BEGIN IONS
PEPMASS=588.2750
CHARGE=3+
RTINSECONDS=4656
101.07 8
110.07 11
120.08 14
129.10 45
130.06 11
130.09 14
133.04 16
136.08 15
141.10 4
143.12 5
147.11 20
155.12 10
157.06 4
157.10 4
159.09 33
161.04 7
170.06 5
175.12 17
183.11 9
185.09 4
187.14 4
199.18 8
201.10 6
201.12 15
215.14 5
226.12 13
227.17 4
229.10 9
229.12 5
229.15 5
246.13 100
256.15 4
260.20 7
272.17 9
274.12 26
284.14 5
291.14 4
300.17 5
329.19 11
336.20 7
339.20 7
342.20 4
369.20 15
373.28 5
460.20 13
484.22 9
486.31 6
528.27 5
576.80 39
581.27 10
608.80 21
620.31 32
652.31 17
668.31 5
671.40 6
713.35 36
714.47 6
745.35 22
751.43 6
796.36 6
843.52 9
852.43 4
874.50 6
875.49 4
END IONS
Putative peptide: C(+57.02)LWSPWM(+15.99)DVSRPGR
Match confidence: strong, 90%
Mods: carbamidomethylation on C1 and oxidation on M7
Elemental formula: C77H115N23O21S2
Explained intensity: 49%
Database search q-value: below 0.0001
Protein's organism: Homo sapiens
Precursor neutral mass: 1761.803 Da
Residues the ladder does not order: C1-L2, P5-D8, V9-R11, P12-G13
Peak assignments: a(1) (133.04); imm. W (159.09); y(1) (175.12); a(2) (246.13); b(2) (274.12); y(3) (329.19); y(6)^2 (336.20); b(3) (460.20); y(10)-64^2 (576.80); y(10)^2 (608.80); y(11)-64^2 (620.31); y(11)^2 (652.31); y(6) (671.40); y(12)-64^2 (713.35); y(12)^2 (745.35)

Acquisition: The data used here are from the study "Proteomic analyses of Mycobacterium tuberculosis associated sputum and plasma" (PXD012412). Species listed for the study: Mycobacterium tuberculosis and Homo sapiens. Sample details: extract: FASP tryptic digest. The proteins had been digested by trypsin. Instrument and fragmentation method: Q Exactive, HCD.